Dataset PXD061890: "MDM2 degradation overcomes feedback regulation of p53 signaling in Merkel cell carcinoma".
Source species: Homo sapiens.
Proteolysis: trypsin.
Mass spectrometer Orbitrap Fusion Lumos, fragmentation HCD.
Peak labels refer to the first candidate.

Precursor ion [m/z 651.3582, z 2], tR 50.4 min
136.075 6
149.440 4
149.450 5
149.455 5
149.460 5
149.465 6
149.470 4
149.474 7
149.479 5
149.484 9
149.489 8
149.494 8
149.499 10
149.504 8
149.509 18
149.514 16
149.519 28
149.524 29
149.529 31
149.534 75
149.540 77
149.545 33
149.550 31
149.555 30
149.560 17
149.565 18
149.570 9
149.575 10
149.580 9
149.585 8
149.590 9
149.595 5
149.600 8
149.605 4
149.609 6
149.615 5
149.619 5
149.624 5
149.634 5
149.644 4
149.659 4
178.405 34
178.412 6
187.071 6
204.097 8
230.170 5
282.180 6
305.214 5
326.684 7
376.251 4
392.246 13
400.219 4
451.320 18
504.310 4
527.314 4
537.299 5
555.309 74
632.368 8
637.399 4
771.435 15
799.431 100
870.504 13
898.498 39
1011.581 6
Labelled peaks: y2 = 204.097; b1 = 392.246; b2 = 555.309; b4 = 799.431; b5 = 898.498; b6 = 1011.581; y2-17 = 187.071; b2-18 = 537.299; a2 = 527.314; a4 = 771.435; a5 = 870.504; Y immonium = 136.075; cleaved tag = 305.214
First choice: [+304.2071]-SYPFVLSAN
Confidence: 0.99
PTMs: a TMTpro tag on the N-terminus | Precursor mass error: +2.3 ppm | Backbone bonds with an ion: 6 of 8 | Source protein: Carboxypeptidase D (CPD, O75976) | Protein positions: 661-669 | Species: Homo sapiens | Measured neutral mass: 1300.702 Da | Termini: one end was not made by the enzyme | Order not shown by the fragments: P3-F4, A8-N9